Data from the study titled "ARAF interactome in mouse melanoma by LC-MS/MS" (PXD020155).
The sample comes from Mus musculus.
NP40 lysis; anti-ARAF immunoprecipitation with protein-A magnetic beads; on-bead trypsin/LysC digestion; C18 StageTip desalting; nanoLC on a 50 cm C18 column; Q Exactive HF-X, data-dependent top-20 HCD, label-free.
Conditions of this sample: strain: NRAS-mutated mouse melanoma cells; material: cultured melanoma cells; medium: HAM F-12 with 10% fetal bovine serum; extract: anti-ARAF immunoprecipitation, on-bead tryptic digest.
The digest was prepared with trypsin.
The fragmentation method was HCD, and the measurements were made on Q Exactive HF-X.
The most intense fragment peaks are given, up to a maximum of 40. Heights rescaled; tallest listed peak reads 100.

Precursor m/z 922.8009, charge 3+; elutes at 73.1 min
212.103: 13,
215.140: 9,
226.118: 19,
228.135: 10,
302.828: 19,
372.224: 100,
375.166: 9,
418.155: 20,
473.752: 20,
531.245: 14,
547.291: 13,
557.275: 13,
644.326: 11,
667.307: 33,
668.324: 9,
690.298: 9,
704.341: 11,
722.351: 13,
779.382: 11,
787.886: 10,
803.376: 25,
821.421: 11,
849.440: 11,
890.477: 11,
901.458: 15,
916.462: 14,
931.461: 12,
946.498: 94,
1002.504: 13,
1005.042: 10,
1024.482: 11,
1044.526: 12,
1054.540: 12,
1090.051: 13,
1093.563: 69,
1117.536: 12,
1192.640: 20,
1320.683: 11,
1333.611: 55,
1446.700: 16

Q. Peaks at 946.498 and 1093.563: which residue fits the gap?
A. The two peaks differ by 147.065; this matches phenylalanine (F), residue mass 147.068.

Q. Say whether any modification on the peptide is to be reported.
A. No, there is none to report.

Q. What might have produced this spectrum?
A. SSNEILKETDTDIQVFPNYSIPQK (high)

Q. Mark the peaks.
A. int(PN) (212.103), int(PQ) (226.118), int(QV) (228.135), y3 (372.224), int(PNY) (375.166), b4 (418.155), y8 2+ (473.752), b5 (531.245), y9 2+ (547.291), b6 (644.326), b12 2+ (667.307), b14-NH3 2+ (779.382), b14 2+ (787.886), y7 (849.440), b8 (901.458), y8 (946.498), b9 (1002.504), y9 (1093.563), b10 (1117.536), y10 (1192.640), y11 (1320.683), b12 (1333.611), b13 (1446.700)

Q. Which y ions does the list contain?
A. y3, y7, y8, y9, y10 and y11.